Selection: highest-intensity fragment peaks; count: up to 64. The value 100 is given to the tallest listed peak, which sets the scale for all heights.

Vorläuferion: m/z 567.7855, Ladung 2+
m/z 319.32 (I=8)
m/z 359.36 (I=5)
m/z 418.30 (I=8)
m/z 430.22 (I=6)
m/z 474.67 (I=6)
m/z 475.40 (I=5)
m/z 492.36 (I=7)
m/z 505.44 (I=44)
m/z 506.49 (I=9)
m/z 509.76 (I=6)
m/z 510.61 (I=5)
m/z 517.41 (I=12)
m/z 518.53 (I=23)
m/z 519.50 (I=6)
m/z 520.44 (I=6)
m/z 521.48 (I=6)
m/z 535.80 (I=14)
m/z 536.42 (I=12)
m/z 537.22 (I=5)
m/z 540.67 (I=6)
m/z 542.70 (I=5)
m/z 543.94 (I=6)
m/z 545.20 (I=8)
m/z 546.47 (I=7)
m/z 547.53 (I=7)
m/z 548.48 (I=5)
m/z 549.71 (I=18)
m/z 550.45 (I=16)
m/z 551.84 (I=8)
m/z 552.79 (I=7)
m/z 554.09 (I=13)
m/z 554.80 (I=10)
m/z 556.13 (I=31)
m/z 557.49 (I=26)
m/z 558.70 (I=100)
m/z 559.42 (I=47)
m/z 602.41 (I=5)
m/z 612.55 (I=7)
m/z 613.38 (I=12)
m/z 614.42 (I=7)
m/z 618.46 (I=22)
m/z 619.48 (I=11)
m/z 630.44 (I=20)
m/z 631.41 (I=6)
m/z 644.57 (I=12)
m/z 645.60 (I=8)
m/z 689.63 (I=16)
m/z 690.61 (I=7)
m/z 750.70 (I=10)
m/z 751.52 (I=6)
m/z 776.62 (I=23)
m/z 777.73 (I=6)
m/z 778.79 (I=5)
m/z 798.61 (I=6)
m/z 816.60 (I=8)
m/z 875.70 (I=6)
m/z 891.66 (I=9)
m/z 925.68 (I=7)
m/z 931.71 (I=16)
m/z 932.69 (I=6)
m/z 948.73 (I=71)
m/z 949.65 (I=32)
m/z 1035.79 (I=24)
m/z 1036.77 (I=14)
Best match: VSGDSAISVDGK 0.99
Modified residues: none
Error: +0.0 ppm
Explained intensity: 57%
Cleavages seen: 9 of 11
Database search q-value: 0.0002
Order not fixed by the main ion series: S8-V9, G11-K12
Ion assignments:
m/z 319.32 (I=8) y3
m/z 359.36 (I=5) b4
m/z 418.30 (I=8) y4 or a5
m/z 430.22 (I=6) unassigned
m/z 474.67 (I=6) unassigned
m/z 475.40 (I=5) unassigned
m/z 492.36 (I=7) unassigned
m/z 505.44 (I=44) y5
m/z 506.49 (I=9) y5 isotope
m/z 509.76 (I=6) unassigned
m/z 510.61 (I=5) unassigned
m/z 517.41 (I=12) b6
m/z 518.53 (I=23) y11^2+
m/z 519.50 (I=6) unassigned
m/z 520.44 (I=6) unassigned
m/z 521.48 (I=6) unassigned
m/z 535.80 (I=14) unassigned
m/z 536.42 (I=12) unassigned
m/z 537.22 (I=5) unassigned
m/z 540.67 (I=6) unassigned
m/z 542.70 (I=5) unassigned
m/z 543.94 (I=6) unassigned
m/z 545.20 (I=8) unassigned
m/z 546.47 (I=7) unassigned
m/z 547.53 (I=7) unassigned
m/z 548.48 (I=5) unassigned
m/z 549.71 (I=18) unassigned
m/z 550.45 (I=16) unassigned
m/z 551.84 (I=8) unassigned
m/z 552.79 (I=7) unassigned
m/z 554.09 (I=13) unassigned
m/z 554.80 (I=10) unassigned
m/z 556.13 (I=31) unassigned
m/z 557.49 (I=26) unassigned
m/z 558.70 (I=100) precursor-H2O^2+
m/z 559.42 (I=47) unassigned
m/z 602.41 (I=5) unassigned
m/z 612.55 (I=7) b7-H2O
m/z 613.38 (I=12) unassigned
m/z 614.42 (I=7) unassigned
m/z 618.46 (I=22) y6
m/z 619.48 (I=11) y6 isotope
m/z 630.44 (I=20) b7
m/z 631.41 (I=6) b7 isotope
m/z 644.57 (I=12) unassigned
m/z 645.60 (I=8) unassigned
m/z 689.63 (I=16) y7
m/z 690.61 (I=7) y7 isotope
m/z 750.70 (I=10) unassigned
m/z 751.52 (I=6) unassigned
m/z 776.62 (I=23) y8
m/z 777.73 (I=6) y8 isotope
m/z 778.79 (I=5) unassigned
m/z 798.61 (I=6) b9-H2O
m/z 816.60 (I=8) b9
m/z 875.70 (I=6) unassigned
m/z 891.66 (I=9) y9
m/z 925.68 (I=7) unassigned
m/z 931.71 (I=16) b10
m/z 932.69 (I=6) b10 isotope
m/z 948.73 (I=71) y10
m/z 949.65 (I=32) y10 isotope
m/z 1035.79 (I=24) y11
m/z 1036.77 (I=14) y11 isotope

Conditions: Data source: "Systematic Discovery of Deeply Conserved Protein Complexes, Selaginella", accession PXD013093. Taxon: Selaginella moellendorffii. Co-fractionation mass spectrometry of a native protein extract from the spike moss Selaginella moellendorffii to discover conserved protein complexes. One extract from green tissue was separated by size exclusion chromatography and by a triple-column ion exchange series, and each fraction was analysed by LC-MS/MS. Sample conditions: run type: fraction series; material: green tissue; extract: native protein extract, size exclusion chromatography; fraction: SEC fraction 06. Digestion protease: trypsin. Data were collected on Orbitrap Fusion Lumos. Fragment masses are of low resolution, good to about 0.5 m/z.